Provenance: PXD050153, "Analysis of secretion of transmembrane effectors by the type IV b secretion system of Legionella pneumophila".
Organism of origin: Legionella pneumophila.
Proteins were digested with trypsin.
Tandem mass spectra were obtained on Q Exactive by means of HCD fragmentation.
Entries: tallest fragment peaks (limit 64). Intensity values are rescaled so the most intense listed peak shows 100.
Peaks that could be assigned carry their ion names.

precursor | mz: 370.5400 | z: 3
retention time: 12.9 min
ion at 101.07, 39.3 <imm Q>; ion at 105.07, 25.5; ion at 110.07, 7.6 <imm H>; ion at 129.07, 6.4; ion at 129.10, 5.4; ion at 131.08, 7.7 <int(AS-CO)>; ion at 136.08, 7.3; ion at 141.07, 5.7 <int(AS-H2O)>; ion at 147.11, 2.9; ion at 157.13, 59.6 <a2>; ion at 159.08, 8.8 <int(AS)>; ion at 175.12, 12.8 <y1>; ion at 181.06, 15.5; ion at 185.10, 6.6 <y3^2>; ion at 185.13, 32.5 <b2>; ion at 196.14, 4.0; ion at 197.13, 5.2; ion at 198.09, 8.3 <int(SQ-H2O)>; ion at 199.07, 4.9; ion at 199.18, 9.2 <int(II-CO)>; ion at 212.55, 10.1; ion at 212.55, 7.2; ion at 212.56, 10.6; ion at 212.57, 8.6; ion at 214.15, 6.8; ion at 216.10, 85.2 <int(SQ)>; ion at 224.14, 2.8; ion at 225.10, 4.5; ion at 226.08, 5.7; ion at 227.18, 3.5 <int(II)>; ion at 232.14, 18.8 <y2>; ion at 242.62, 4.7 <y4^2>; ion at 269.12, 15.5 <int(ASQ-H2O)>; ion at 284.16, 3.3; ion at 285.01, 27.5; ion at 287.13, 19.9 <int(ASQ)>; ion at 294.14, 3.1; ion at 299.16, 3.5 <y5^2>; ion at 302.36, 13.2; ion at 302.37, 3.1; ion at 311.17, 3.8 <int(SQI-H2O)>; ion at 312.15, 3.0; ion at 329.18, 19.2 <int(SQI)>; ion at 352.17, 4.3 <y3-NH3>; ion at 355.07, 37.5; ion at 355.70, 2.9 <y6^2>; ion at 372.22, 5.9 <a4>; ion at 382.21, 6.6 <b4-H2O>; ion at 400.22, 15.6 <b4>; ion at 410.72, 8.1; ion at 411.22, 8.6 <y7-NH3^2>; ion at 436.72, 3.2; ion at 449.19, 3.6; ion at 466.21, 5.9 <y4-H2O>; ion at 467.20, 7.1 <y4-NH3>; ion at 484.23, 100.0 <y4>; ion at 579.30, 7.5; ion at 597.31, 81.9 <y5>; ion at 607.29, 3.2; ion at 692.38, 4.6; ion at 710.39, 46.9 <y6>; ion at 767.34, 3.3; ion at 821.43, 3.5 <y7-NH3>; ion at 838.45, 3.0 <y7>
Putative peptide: IASQIIN[+0.9840]HGR (firm, 99%)
Molecular formula: C47H80N16O15; Monoisotopic mass: 1108.5989 Da; Matched intensity: 72%; Bonds covered: 8 of 9; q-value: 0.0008; Observed mass: 1108.598 Da